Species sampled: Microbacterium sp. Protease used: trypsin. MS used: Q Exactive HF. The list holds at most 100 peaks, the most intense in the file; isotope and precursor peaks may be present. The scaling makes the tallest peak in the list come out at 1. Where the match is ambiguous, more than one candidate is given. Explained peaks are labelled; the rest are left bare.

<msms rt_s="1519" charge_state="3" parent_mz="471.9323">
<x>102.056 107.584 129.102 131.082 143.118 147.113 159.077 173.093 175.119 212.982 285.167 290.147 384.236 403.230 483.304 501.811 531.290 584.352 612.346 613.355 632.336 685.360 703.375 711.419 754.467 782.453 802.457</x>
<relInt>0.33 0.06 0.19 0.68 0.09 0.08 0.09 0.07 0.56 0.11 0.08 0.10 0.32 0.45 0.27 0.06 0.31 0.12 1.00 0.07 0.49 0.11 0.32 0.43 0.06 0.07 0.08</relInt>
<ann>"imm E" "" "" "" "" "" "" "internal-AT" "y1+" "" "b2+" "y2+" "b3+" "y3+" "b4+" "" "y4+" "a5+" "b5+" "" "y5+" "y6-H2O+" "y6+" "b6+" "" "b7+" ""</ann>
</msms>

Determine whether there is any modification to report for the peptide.
Nope.

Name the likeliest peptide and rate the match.
* RQVVEVATQIDR - 0.99

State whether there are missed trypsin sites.
After R1; 1 in total.

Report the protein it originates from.
DUF885 domain-containing protein (MLI01_18650, A0A4Y4B987, Microbacterium maritypicum), residues 160 to 171; the same sequence is also encoded elsewhere (other genes: 1).

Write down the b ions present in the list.
b2, b3, b4, b5, b6 and b7.